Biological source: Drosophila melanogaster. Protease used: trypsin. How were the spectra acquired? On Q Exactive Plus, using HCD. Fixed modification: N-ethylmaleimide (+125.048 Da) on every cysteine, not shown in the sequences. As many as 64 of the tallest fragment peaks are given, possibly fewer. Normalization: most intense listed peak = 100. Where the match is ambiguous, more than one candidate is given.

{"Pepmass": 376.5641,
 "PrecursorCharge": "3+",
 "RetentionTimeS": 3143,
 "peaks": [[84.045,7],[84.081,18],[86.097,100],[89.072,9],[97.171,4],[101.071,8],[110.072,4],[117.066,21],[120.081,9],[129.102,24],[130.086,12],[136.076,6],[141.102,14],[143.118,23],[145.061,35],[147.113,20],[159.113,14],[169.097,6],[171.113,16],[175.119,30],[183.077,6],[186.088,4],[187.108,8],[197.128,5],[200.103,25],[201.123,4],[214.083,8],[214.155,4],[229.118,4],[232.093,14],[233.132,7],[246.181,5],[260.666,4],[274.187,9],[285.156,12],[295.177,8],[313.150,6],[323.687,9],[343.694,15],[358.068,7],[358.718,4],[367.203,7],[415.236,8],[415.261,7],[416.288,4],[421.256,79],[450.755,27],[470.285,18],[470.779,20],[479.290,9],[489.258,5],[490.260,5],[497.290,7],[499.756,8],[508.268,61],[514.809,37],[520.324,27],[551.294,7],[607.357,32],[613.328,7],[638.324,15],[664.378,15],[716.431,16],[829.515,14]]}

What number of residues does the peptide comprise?
Residues: 11.

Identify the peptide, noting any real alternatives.
* VAQLGDKAVVK (confidence 99%)

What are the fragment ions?
- y1, 147.11
- y2, 246.18
- y4, 416.29
- y7, 716.43
- y7++, 358.72
- y8, 829.52
- y8++, 415.26
- y9++, 479.29
- y10++, 514.81
- b2, 171.11
- y1-H2O, 129.10
- y1-NH3, 130.09
- y9-H2O++, 470.29
- y9-NH3++, 470.78
- a2, 143.12
- immonium Q-NH3, 84.05
- immonium K-NH3, 84.08
- immonium L/I, 86.10
- immonium Q, 101.07

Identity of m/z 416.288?
m/z 416.288: y4, the last 4 residues (AVVK), charge 1+.

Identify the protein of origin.
Serine/threonine-protein phosphatase 4 regulatory subunit 2 (PPP4R2r, Q9W2U4), residues 353 to 363; it is shared, with other genes numbering 1.

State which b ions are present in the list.
b2.